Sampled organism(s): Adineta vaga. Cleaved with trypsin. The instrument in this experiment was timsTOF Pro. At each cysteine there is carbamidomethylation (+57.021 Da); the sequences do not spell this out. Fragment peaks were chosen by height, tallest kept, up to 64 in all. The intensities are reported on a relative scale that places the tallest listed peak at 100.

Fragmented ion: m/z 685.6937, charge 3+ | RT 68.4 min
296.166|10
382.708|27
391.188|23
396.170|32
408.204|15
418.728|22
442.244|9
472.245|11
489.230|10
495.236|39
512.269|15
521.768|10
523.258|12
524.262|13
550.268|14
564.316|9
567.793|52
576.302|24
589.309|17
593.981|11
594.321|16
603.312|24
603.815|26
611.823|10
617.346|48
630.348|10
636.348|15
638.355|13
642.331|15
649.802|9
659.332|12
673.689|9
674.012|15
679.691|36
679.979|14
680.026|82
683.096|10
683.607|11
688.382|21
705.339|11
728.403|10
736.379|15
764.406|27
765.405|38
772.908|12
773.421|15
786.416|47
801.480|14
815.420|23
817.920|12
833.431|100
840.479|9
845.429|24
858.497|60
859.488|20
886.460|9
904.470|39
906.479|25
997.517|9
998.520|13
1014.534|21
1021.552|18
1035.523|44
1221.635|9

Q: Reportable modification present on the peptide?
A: No, none.

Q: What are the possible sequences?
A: QFHVFILEHAPFFTGHK
Reliability: 99%

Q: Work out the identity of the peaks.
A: 442.24 (y4); 589.31 (y5 +F); 736.38 (y6 +F); 833.43 (y7 +P); 904.47 (y8 +A); 642.33 (y11^2+ +LEH); 593.98 (y15^3+); 512.27 (b4); 659.33 (b5 +F); 1014.53 (b8 +ILE); 576.30 (b9^2+ +H); 611.82 (b10^2+ +A); 886.46 (b15^2+); 815.42 (y7-H2O); 396.17 (b3-NH3); 495.24 (b4-NH3); 997.52 (b8-NH3); 567.79 (b9-NH3^2+); 603.31 (b10-NH3^2+); 679.69 (p-H2O^3+); 680.03 (p-NH3^3+); 550.27 (int(PFFTG)); 603.82 (b10-NH3^2+ M+1)